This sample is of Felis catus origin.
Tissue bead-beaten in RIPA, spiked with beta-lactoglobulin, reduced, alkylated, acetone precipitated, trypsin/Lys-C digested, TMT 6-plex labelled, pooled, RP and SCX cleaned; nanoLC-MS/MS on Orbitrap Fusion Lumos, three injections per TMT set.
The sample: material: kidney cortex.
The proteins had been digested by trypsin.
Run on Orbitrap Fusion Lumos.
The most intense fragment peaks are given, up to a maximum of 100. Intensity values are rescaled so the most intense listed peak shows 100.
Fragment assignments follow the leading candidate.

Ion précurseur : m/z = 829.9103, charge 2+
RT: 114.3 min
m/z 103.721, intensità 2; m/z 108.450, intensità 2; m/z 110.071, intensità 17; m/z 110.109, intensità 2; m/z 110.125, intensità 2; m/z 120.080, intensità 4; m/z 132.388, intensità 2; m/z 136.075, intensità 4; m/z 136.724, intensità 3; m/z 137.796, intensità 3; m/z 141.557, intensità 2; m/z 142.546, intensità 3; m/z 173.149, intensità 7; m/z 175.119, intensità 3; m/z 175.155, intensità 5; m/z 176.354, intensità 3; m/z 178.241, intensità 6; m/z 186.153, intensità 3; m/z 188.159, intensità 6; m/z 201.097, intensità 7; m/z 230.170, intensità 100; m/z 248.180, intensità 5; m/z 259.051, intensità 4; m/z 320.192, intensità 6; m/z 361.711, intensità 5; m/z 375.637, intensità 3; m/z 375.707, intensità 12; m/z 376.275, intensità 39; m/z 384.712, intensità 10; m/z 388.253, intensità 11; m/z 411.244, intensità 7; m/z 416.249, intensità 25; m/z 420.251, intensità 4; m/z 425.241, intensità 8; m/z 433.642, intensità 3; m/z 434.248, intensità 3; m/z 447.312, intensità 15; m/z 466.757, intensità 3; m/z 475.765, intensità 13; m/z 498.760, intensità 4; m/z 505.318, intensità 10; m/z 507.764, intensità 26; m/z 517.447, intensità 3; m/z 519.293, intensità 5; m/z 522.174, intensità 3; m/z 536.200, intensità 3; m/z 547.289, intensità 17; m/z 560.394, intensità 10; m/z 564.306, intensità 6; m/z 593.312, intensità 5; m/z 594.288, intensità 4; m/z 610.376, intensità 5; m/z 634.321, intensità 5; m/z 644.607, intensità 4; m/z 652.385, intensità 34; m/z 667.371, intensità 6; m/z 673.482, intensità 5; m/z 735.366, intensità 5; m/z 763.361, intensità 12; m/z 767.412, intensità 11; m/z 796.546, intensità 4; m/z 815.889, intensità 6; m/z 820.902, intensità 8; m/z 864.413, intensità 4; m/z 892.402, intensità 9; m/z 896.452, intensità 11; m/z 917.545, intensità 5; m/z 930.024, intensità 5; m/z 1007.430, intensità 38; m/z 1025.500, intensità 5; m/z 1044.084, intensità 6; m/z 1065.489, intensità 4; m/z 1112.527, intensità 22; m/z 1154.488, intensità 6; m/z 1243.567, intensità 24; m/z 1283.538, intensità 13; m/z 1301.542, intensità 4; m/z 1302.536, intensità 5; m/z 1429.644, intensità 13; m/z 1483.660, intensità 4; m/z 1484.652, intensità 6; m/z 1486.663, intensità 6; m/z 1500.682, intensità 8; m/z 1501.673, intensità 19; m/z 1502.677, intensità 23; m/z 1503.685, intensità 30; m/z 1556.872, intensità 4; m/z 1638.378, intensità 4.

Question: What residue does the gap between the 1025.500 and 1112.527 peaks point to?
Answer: The two peaks differ by 87.027; this matches serine (S), residue mass 87.032.

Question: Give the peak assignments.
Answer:
376.275	y1 +K[TMT6plex]
505.318	y2 +E
652.385	y3 +F
767.412	y4 +D
896.452	y5 +E
1025.500	y6 +E
1112.527	y7 +S
1243.567	y8 +M
416.249	b1 +[TMT6plex]-W
547.289	b2 +M
634.321	b3 +S
763.361	b4 +E
892.402	b5 +E
1007.430	b6 +D
1283.538	b8 +FE
388.253	a1
519.293	a2
735.366	a4
864.413	a5
820.902	precursor-H2O(2+)
120.080	imm(F)
230.170	cleaved tag

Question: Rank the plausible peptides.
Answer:
  [TMT6plex]-WMSEEDFEK[TMT6plex], probability 99%